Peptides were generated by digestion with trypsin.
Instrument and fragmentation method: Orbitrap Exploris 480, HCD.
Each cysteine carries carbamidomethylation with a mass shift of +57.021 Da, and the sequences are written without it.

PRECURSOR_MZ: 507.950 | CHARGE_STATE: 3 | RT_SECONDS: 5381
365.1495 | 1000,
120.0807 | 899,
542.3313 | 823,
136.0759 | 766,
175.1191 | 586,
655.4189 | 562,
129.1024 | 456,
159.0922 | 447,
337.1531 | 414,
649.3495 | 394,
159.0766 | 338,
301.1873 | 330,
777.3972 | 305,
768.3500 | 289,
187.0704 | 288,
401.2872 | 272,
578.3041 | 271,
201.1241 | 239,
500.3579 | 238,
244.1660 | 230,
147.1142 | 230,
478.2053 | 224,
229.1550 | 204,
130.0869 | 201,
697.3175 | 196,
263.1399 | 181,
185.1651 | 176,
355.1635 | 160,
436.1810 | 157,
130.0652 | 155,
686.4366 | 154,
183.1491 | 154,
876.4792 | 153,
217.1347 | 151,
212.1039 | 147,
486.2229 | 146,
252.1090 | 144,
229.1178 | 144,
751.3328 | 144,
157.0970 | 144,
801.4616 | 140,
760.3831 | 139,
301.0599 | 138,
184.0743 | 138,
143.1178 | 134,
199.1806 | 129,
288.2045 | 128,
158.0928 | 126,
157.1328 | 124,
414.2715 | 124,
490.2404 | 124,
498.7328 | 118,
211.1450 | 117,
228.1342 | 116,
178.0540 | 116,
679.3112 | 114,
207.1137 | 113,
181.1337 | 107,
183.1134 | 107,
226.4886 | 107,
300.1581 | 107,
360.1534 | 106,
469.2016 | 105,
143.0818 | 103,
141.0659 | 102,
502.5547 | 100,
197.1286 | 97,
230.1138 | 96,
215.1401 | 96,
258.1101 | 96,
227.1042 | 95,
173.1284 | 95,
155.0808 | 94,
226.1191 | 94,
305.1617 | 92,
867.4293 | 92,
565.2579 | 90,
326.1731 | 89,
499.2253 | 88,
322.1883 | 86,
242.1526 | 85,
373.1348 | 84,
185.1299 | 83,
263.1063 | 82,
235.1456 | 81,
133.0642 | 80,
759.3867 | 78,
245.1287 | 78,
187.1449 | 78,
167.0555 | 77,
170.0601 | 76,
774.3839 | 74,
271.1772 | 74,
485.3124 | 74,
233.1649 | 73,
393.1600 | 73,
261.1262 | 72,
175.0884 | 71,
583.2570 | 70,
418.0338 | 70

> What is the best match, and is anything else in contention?
NPEQLDAVIGALGPK
Match confidence: firm

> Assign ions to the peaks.
- 129.1024: y1-H2O
- 130.0869: y1-NH3
- 147.1142: y1
- 212.1039: b2
- 242.1526: int. IGA
- 244.1660: y2
- 300.1581: int. LDA
- 301.1873: y3
- 337.1531: int. PEQ-H2O
- 355.1635: int. PEQ
- 414.2715: y4
- 469.2016: b4
- 485.3124: y5
- 486.2229: int. EQLD
- 542.3313: y6
- 565.2579: b5-NH3
- 655.4189: y7
- 679.3112: b6-H2O
- 697.3175: b6
- 751.3328: b7-NH3
- 768.3500: b7
- 867.4293: b8

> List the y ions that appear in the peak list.
y1, y2, y3, y4, y5, y6 and y7.

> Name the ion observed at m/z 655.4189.
m/z 655.4189 is y7: the last 7 residues (IGALGPK), charge 1+.

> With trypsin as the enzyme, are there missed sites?
There are none.

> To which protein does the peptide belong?
5-methyltetrahydropteroyltriglutamate--homocysteine S-methyltransferase (MET6, A0ABP0AKT7, Sporothrix eucalyptigena), residues 272 to 286.